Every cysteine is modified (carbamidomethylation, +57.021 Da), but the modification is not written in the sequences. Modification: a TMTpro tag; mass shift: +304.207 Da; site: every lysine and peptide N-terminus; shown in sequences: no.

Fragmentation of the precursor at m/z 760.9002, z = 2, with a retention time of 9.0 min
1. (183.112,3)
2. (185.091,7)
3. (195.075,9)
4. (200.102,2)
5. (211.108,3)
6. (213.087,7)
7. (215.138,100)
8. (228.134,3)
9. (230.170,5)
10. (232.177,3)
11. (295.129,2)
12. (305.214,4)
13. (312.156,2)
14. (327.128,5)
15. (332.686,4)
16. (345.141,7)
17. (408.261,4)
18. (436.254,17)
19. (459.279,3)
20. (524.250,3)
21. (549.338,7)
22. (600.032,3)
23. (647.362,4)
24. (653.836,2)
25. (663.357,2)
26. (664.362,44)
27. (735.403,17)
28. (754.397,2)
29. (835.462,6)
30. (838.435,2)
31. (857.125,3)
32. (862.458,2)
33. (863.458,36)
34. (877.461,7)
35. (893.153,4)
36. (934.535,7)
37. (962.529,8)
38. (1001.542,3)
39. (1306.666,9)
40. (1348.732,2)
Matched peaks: 215.138 (y2+) | 436.254 (b1+) | 549.338 (b2+) | 664.362 (b3+) | 735.403 (b4+) | 863.458 (b5+) | 962.529 (b6+) | 1306.666 (b9+) | 312.156 (y3-H2O+) | 408.261 (a1+) | 835.462 (a5+) | 934.535 (a6+) | 185.091 (DP-CO internal) | 200.102 (AQ internal) | 213.087 (DP internal) | 228.134 (QV internal) | 327.128 (QTD-H2O internal) | 345.141 (QTD internal) | 305.214 (cleaved tag)
Potential peptides:
1. MLDAQVQTDPV, almost certain, 99%
Mods: only the fixed ones
Chemical formula: C59[13C]7H110N14[15N]2O22S
Calculated mass: 1519.7877 Da
Cleavages seen: 7 of 10
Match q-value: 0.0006
Species: Homo sapiens
Peptide ends: one end was not made by the enzyme
Order not fixed by the main ion series: Q7-D9, P10-V11

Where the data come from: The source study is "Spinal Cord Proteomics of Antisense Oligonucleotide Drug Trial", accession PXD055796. Taxonomy: Homo sapiens. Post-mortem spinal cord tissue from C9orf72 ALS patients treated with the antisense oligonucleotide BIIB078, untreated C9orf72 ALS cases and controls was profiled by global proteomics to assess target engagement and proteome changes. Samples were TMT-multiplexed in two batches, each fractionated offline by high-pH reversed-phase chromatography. Digestion: trypsin. Instrument and fragmentation method: Orbitrap Astral, HCD.